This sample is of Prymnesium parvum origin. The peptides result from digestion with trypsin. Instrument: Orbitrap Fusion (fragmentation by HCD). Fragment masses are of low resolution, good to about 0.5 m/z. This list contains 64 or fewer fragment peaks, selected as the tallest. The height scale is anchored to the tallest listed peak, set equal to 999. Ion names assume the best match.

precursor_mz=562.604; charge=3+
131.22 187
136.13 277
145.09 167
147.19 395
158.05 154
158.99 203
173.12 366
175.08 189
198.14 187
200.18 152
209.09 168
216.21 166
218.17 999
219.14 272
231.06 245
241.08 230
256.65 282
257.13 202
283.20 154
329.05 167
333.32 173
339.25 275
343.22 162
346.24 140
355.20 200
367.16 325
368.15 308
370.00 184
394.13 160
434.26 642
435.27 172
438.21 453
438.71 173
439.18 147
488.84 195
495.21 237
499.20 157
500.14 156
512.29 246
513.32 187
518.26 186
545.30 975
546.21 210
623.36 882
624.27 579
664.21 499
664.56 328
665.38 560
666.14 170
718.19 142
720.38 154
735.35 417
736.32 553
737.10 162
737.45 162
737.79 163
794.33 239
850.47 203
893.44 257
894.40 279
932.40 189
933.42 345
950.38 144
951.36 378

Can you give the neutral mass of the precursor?
Computed: 1684.790 Da. Method: (m/z − 1.00728) × 3.

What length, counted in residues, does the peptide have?
The peptide is 18 residues long.

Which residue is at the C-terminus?
K, that is, lysine.

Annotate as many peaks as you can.
mz,ion
147.19,y1 +K
218.17,y2 +A
333.32,y3 +D
434.26,y4 +T
664.21,y6 +TE
735.35,y7 +A
893.44,y9 +GT
950.38,y10 +G
158.99,b2 +AS
367.16,b4 +AH
438.21,b5 +A
495.21,b6 +G
623.36,b7 +Q
736.32,b8 +L
850.47,b10 +GG
951.36,b11 +T
200.18,y2-H2O
545.30,y5-H2O
933.42,b11-H2O or y10-NH3
435.27,y4 M+1

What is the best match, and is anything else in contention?
  ASAHAGQLGGTATETDAK 99%

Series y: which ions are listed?
y1, y2, y3, y4, y6, y7, y9 and y10.

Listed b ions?
b2, b4, b5, b6, b7, b8, b10 and b11.